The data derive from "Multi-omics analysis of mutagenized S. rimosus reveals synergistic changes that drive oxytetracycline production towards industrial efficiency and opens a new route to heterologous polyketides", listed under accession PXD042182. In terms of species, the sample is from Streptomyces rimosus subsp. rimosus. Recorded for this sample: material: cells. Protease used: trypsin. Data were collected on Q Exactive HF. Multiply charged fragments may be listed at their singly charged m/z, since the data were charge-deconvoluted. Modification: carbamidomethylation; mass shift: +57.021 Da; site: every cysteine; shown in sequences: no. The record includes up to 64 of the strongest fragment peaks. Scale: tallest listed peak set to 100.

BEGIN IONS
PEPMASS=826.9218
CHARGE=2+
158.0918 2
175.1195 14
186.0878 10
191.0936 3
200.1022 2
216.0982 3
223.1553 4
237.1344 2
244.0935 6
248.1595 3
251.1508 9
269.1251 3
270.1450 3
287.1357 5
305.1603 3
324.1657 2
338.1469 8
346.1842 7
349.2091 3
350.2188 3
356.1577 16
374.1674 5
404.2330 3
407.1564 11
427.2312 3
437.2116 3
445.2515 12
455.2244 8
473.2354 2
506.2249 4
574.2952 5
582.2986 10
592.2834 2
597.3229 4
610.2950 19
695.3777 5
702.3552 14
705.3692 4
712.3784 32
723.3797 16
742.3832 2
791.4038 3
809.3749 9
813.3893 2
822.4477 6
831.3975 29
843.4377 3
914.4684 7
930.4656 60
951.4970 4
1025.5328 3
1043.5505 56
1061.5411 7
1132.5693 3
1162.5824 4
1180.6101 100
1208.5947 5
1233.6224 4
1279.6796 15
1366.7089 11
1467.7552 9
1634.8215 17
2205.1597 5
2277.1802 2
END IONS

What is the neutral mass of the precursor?
Taking the proton mass 1.00728 off the m/z and then multiplying by 2 gives 1651.829 Da.

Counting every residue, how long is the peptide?
15 residues.

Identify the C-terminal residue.
That is arginine (R).

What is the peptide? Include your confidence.
ANTSVHLVEQEVGNR (confidence 99%)

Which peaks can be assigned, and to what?
175.12,y1
346.18,y3
445.25,y4
574.30,y5
702.36,y6
831.40,y7
930.47,y8
1043.55,y9
1180.61,y10
1279.68,y11
1366.71,y12
1467.76,y13
791.40,y14^2+
186.09,b2
287.14,b3
374.17,b4
473.24,b5
610.30,b6
723.38,b7
822.45,b8
951.50,b9
1208.59,b11
813.39,y7-H2O
1025.53,y9-H2O
582.30,y10-NH3^2+
269.13,b3-H2O
356.16,b4-H2O
455.22,b5-H2O
592.28,b6-H2O
705.37,b7-H2O
1061.54,b10-H2O
158.09,a2
216.10,NT internal
223.16,HL-CO internal
237.13,VH internal
251.15,HL internal
324.17,SVH internal
350.22,VHL internal

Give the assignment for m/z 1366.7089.
m/z 1366.7089 corresponds to y12, i.e. the last 12 residues (SVHLVEQEVGNR), charge 1+.